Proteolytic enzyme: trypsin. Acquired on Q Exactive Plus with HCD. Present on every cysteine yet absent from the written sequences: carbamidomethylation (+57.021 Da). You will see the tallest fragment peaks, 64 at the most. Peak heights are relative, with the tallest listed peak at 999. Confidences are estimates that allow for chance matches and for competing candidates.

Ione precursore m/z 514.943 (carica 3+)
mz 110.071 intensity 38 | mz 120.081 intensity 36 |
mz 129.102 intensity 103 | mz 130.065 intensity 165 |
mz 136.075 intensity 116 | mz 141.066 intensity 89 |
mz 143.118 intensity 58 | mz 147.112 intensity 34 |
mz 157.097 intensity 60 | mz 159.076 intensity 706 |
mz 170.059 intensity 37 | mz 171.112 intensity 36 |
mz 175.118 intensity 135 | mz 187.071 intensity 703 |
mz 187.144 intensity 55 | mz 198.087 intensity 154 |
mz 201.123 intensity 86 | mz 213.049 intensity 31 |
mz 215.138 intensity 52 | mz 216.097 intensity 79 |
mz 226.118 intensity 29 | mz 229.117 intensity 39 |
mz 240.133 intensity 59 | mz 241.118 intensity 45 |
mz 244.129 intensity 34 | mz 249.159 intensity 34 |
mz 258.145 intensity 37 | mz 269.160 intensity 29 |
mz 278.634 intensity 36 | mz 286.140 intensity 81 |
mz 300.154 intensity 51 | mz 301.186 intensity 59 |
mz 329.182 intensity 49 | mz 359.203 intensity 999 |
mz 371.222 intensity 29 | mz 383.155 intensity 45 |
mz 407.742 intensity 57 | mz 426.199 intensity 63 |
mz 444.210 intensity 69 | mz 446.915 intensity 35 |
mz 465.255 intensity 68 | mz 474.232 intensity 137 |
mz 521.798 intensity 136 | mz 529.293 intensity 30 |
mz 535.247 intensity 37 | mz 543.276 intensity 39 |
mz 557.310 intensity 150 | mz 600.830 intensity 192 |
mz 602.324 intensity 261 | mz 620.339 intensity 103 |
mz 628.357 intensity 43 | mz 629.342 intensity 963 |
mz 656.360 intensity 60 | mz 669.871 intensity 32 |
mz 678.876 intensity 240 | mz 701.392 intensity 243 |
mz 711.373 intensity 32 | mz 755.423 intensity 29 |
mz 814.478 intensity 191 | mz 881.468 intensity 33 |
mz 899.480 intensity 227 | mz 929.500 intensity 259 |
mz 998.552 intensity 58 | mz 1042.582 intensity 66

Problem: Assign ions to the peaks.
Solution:
175.12 y1 +R
359.20 y3 +PS
474.23 y4 +D
602.32 y5 +K
701.39 y6 +V
814.48 y7 +L
407.74 y7^2
929.50 y8 +D
465.26 y8^2
1042.58 y9 +L
521.80 y9^2
557.31 y10^2 +A
600.83 y11^2 +S
629.34 y12^2 +G
678.88 y13^2 +V
187.07 b2 +DA
286.14 b3 +V
620.34 y12-H2O^2
669.87 y13-H2O^2
159.08 a2
258.15 a3
129.10 internal VG-CO
143.12 internal AV-CO
157.10 internal VG
171.11 internal AV
198.09 internal GSA-H2O
201.12 internal LD-CO
216.10 internal GSA
229.12 internal LD
244.13 internal KD
300.15 internal ALD
329.18 internal GSAL

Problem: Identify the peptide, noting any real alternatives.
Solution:
1) DAVGSALDLVKDPSR, probability 0.99

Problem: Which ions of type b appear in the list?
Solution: b2 and b3.